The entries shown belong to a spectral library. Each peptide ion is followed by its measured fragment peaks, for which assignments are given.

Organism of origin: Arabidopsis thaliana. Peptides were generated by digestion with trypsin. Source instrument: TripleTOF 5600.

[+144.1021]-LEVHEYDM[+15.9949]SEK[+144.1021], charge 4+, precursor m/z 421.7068
[
291.21=100 "y1"
110.07=61
145.10=46
841.91=42
387.23=41 "b2"
402.24=40 "y2-H2O"
1030.49=38 "b7"
417.20=37 "parent-H2O^4+"
486.30=30 "b3"
507.28=27 "y3"
515.77=26
589.26=24 "b8^2+"
842.48=22
752.40=19 "b5"
832.90=19
102.05=17 "imm. E"
136.07=17
486.33=14
1264.57=13 "b9"
1131.53=13
325.22=13
258.20=13 "b1"
417.22=12
1243.73=11
289.20=11
489.27=11 "y3-H2O"
623.35=11
623.36=11 "b4"
595.36=11 "a4"
1246.55=11 "b9-H2O"
516.28=11
246.19=11
247.11=10
1177.60=10
841.52=10
401.21=10
458.24=10 "b6^2+"
526.24=9
230.19=9 "a1"
359.24=9 "a2"
175.12=9
458.30=9 "a3"
841.55=9
412.70=9
459.20=9
112.08=8
376.72=8
267.10=8
171.07=8
221.62=8
484.30=8
143.10=8
265.12=8
386.23=7
101.08=7
454.26=7
1699.44=7
275.10=7
545.21=7
585.33=7
387.26=7
136.08=7
436.26=7
274.16=6
]
Match confidence: fairly high
Next best: [+144.1021]-IEVHEYDM[+15.9949]SEK[+144.1021] (very low)

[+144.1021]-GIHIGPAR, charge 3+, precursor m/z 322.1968
[
400.23=100 "y4"
110.07=59
315.21=54 "b2"
452.27=39 "b3"
424.27=37 "a3"
202.13=33 "b1"
329.23=31
287.22=28 "a2"
175.11=26 "y1"
174.13=25
452.28=24
291.21=22
343.20=21
145.11=21 "intact tag"
343.21=18 "y3"
390.23=17
212.64=17
216.14=16
127.08=16
383.21=15 "y4-NH3"
174.14=14
513.31=14
513.32=14 "y5"
452.31=13
226.64=12 "b3^2+"
155.08=12
188.15=12
262.15=12
120.08=11
246.15=10 "y2"
641.41=10
392.26=9
373.23=9
141.10=8
459.27=8
127.09=8
644.19=8
538.32=8
101.08=8
129.10=8
391.26=8
158.09=7
257.16=7 "y5^2+"
215.11=7
326.17=7
365.19=7
537.31=7
281.05=7
311.69=7 "b5^2+"
424.32=6
326.19=6 "y3-NH3"
226.12=6
158.10=6
287.24=6
130.09=6
314.21=6
314.24=6
801.45=6
801.49=6
112.09=6
229.13=6 "y2-NH3"
315.23=6
232.13=5
301.24=5
]
Match confidence: high

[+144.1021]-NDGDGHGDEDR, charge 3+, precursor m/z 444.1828
[
110.07=100
591.23=94 "y5"
546.23=69 "b4"
603.24=30 "b5"
175.11=25
419.19=22 "y3"
712.30=21
534.21=18 "y4"
603.26=18
728.28=15
290.14=13
393.16=13 "y7^2+"
1775.18=12
273.12=12 "y2-NH3"
521.20=11 "b9^2+"
374.17=11 "b2"
438.18=11 "parent-H2O^3+"
145.11=10 "intact tag"
158.09=10 "y1-NH3"
601.23=10
456.68=9 "b8^2+"
374.20=9
448.22=9
750.28=9
217.09=8
195.07=8
259.15=8
347.65=8
370.65=8 "b6^2+"
591.28=8
1185.41=8
110.08=8
112.08=8
534.25=8
578.72=8 "b10^2+"
572.20=7
332.09=7
785.31=7 "y7"
122.07=7
290.15=7 "y2"
367.13=7 "internal GDGH"
545.23=7
399.16=6 "b7^2+"
341.01=6
888.44=6
127.04=6
167.08=6
245.07=6 "internal DE"
247.08=6
375.66=6
536.70=6 "y10^2+"
728.30=6 "y6"
886.76=6
1332.61=6
875.40=5
568.21=5
339.13=5
102.05=5
302.10=5 "internal GDE"
431.19=5
346.02=5
356.17=5 "b2-H2O"
384.15=5 "y7-H2O^2+"
448.24=5
]
Match confidence: high

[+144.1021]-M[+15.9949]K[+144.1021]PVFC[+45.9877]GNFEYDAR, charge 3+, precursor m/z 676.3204
[
246.15=100 "y2"
1686.85=58
120.07=38
1781.79=35 "b12"
1351.70=35
524.24=30 "y4"
772.42=29
1227.58=29 "b8"
500.33=27
500.31=27
145.11=25
322.19=25 "b3-H2O^2+"
301.19=24
587.35=24
855.48=24
655.32=24
815.54=22
971.42=22 "y8"
175.12=21 "y1"
136.07=20
640.37=20
1309.70=19
229.12=19
335.24=19
388.23=18
1268.50=17
387.23=17
800.37=17
855.48=17
274.15=17
246.14=17
246.16=17
760.46=16 "b4"
653.28=16 "y5"
879.46=15
907.53=15
1120.42=15 "y9"
110.06=15
666.69=15
525.27=15
843.53=15
654.31=14
334.74=14
648.33=14
183.14=13
873.46=12
658.38=12
356.23=12
800.33=12
1121.39=12
1463.60=12 "y12"
1476.72=12
569.33=11
907.53=11 "b5"
524.37=10
873.46=10
914.40=10 "y7"
569.38=10
1091.56=10
1121.44=10
1163.62=10
141.10=10
215.13=9
635.27=9 "y5-H2O"
]
Match confidence: high

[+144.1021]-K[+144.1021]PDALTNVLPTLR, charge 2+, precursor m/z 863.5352
[
1310.75=100
1097.67=43 "y10"
1309.78=39
629.42=37
1582.98=37
486.30=31 "y4"
1310.81=29
284.13=26
417.30=22 "b1"
145.11=18 "intact tag"
138.05=18
813.51=18 "b5"
1098.70=18
480.25=16
1028.64=15
175.12=15 "y1"
284.11=15
842.04=15
1581.98=15
1309.74=15 "y12"
314.20=14
469.28=13 "y4-NH3"
270.12=13
372.23=13 "y3-NH3"
271.18=13 "y2-NH3"
291.20=11
288.20=11
425.24=11
855.00=10 "parent-NH3^2+"
855.49=10
1010.63=10
1098.77=10
1128.68=10
1213.72=10
1241.76=10
1310.69=10
311.17=9
401.22=9
301.19=8
1582.88=8
383.19=8
388.26=8
499.29=8
539.29=8
686.34=8
795.50=8 "b5-H2O"
630.40=8
507.23=8
1026.64=8 "y9"
1096.68=8
698.44=8
736.36=8
487.29=6
1577.05=6
]
Match confidence: high

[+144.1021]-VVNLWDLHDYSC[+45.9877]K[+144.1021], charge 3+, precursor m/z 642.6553
[
110.07=100 "imm. H"
291.21=92 "y1"
418.32=88
570.36=66 "b4"
145.10=64
163.12=62
662.44=58
805.34=55 "y5"
596.36=47
305.22=42
531.41=40
872.49=40
725.37=40
454.31=39
528.25=39 "y7^2+"
405.27=39
690.30=39 "y4"
398.15=34
159.09=34
234.10=32
542.40=32
846.42=32
871.47=32 "b6"
388.26=31
185.09=29
742.43=29
292.17=27
310.19=27
359.23=27
440.21=27 "y2"
244.17=26 "b1"
457.28=26
120.08=26
369.22=26
471.70=26 "y6^2+"
527.24=26 "y3"
679.31=26
1443.13=22
403.18=21 "y5^2+"
812.46=21
775.51=19
900.47=19
989.59=19
984.58=15 "b7"
1055.51=15
806.33=14
1212.49=13
1302.71=13
1310.76=13
1366.82=13
]
Match confidence: high